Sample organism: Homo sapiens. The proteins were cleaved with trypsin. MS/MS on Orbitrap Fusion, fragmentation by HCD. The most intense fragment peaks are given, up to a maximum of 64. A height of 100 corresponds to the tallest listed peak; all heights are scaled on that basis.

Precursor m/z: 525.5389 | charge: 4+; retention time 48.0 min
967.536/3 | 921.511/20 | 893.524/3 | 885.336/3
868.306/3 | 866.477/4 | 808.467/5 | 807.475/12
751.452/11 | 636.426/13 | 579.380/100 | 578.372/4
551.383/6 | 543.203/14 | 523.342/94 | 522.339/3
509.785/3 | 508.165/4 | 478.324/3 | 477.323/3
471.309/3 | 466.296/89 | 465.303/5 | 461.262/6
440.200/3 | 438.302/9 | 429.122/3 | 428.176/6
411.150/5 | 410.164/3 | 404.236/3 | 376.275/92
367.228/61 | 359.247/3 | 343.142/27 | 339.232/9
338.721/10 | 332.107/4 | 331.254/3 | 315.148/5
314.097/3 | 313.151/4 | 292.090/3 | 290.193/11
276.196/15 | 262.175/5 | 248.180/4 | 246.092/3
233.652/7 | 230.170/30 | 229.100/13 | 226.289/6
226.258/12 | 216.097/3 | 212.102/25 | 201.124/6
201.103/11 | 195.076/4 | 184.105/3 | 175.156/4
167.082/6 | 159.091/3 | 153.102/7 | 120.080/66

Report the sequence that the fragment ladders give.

The uncharged mass of the precursor at m/z 525.5389 (4+) is 2098.126 Da.

y ions in order from the C-terminus, measured from water plus a proton (19.018):
y1 376.275: +357.257 = K(+229.16)
y2 523.342: +147.067 = F
y3 636.426: +113.084 = L/I
y4 751.452: +115.026 = D
y5 866.477: +115.025 = D
The gap from the last y ion to the whole peptide (MH+) is 1232.66, which corresponds to an unresolved gap

The b ions, taken from the N-terminus, build up from a proton (1.007):
b1 367.228: +366.221 = H with the terminal +229.16
b2 466.296: +99.068 = V
b3 579.380: +113.084 = L/I
b5 807.475: +228.095 = a gap that may be D + L/I, or E + V, or M + P, or N + N (this step gives no order)
b6 921.511: +114.036 = N

From b 921.511, y 866.477 and the neutral mass: 312.15 = an unresolved gap

Reading, N- to C-terminus: (tmt)-HVL{228.095}N{312.15}DDLFK(tmt) (unresolved stretches are given as masses). Read L as L or I.

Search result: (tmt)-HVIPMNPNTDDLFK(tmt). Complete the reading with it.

- PM: calculated 228.093, observed 228.095
- PNT: calculated 312.143, observed 312.15
Calculated mass 2098.129 Da; observed 2098.126 Da.

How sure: high
Peak identities:
  120.080 immonium F
  184.105 int NP-CO
  201.103 int PM-CO
  212.102 int NP
  216.097 int NT
  229.100 int PM
  230.170 cleaved tag
  233.652 b2++
  246.092 int MN
  262.175 y2++
  290.193 b3++
  313.151 int PNT
  314.097 int TDD-H2O
  332.107 int TDD
  338.721 b4++
  339.232 a1+
  343.142 int PMN
  359.247 y1-NH3+
  367.228 b1+
  376.275 y1+
  404.236 b5++
  428.176 int PNTD
  438.302 a2+
  461.262 b6++
  466.296 b2+
  509.785 b7++
  523.342 y2+
  543.203 int PNTDD
  551.383 a3+
  579.380 b3+
  636.426 y3+
  751.452 y4+
  807.475 b5+
  866.477 y5+
  893.524 a6+
  921.511 b6+